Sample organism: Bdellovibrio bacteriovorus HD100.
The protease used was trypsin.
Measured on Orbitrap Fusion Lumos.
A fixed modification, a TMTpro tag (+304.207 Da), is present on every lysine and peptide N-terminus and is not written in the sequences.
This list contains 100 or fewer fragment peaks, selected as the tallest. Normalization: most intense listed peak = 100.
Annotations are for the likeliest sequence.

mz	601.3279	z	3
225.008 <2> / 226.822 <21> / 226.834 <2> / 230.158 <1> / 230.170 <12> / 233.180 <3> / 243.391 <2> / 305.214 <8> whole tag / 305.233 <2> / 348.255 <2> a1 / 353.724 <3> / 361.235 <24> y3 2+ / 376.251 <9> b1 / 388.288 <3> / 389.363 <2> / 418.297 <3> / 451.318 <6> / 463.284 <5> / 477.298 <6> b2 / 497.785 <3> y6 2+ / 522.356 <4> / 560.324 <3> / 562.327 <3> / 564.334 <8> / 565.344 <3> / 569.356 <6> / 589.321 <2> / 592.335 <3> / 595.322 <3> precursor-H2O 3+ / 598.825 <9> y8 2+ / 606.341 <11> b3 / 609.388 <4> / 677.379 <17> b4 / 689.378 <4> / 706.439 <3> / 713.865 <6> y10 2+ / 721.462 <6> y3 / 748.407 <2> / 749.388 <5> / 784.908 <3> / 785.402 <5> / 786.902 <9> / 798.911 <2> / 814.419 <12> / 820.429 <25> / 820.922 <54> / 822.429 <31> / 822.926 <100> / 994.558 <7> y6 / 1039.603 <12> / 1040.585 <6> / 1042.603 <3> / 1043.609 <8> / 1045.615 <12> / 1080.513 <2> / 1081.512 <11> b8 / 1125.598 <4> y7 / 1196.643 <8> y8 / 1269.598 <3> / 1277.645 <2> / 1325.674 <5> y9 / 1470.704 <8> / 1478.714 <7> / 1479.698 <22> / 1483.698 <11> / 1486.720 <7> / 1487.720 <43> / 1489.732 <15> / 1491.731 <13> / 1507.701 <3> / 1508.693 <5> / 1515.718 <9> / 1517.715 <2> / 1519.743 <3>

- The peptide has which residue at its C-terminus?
  Arginine (R)

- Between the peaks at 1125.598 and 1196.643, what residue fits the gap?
  The residue matching the gap of 71.045 is alanine (A), residue mass 71.037.

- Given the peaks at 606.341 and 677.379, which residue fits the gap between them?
  Observed 71.038, residue mass 71.037, matched to alanine (A).

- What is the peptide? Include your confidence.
  #1 ATEAMSADNKR (99%)

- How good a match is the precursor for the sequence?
  We calculate m/z 601.3289, so the error is -1.7 ppm.

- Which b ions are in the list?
  b1, b2, b3, b4 and b8.

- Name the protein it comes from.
  HTH cro/C1-type domain-containing protein (Bd1885, Q6MLW8), residues 198 to 208.